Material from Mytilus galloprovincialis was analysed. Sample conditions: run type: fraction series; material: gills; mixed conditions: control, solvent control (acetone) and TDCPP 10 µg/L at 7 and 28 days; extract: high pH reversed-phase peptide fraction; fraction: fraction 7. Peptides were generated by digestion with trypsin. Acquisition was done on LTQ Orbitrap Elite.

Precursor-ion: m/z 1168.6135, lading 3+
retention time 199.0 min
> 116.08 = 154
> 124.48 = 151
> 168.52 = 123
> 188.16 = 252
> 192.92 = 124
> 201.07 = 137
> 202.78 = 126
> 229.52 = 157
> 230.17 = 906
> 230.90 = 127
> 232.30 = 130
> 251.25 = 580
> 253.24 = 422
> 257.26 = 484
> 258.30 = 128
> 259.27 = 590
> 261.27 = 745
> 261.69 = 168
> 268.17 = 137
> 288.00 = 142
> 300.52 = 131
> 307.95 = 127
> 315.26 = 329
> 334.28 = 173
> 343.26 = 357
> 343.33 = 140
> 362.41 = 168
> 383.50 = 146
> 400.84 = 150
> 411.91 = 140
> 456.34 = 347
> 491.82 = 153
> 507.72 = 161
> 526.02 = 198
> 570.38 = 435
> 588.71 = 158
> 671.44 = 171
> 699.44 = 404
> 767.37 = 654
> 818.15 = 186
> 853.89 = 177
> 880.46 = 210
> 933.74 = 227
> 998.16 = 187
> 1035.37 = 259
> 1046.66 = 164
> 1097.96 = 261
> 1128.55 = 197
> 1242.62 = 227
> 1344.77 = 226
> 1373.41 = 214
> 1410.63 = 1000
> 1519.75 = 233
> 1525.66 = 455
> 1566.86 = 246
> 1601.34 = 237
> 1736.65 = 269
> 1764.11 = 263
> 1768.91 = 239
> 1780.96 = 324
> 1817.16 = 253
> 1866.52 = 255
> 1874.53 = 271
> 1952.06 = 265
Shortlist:
1. (+229.16)-ILNPPFK(+229.16)PAVVQTDDAFYFDQEFTSR | low
Observed mass: 3502.819 Da
Matched peaks:
  767.37 y6
  1410.63 y11
  1525.66 y12
  343.26 b1
  456.34 b2
  570.38 b3
  315.26 a1
  268.17 int(PAV)
  699.44 int(PPFK(+229.16))
  230.17 whole tag